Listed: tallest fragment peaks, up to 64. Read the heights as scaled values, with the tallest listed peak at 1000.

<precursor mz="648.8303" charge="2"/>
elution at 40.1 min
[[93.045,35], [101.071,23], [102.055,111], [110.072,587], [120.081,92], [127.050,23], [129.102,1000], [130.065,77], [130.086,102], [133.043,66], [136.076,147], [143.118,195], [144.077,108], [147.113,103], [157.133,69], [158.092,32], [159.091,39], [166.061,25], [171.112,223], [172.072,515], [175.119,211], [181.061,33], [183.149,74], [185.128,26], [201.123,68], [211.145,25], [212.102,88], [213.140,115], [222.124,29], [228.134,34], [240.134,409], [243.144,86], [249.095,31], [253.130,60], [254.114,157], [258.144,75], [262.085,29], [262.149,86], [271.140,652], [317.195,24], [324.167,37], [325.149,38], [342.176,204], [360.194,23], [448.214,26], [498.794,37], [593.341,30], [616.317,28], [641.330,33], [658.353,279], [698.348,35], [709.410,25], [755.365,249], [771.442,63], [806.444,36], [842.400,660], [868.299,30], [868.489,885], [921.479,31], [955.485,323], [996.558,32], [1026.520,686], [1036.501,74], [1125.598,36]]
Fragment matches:
y1: 175.119
y6: 698.348
y7: 755.365
y8: 842.400
y9: 955.485
y10: 1026.520
y11: 1125.598
b2: 172.072
b3: 271.140
b4: 342.176
y1-17: 158.092
b3-18: 253.130
b3-17: 254.114
b4-18: 324.167
b4-17: 325.149
a2: 144.077
a3: 243.144
internal VA-28: 143.118
internal AI-28: 157.133
internal VA: 171.112
internal AI: 185.128
internal IS: 201.123
internal GVA: 228.134
internal ISG-18: 240.134
internal ISG: 258.144
imm. Y: 136.076
Peptide call: NGVAISGSSSYVR
ID confidence: confident, 99%
Also possible: none
Modifications: none
Formula: C54H89N17O20
Calculated mass: 1295.6470 Da
Order not shown by the fragments: N1-G2, S8-V12

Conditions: The sample under study is from Dreissena polymorpha. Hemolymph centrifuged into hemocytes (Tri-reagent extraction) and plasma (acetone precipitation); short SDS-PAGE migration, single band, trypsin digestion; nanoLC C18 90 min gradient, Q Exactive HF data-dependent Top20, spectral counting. Proteolysis was carried out with trypsin. For these measurements the instrument was Q Exactive HF.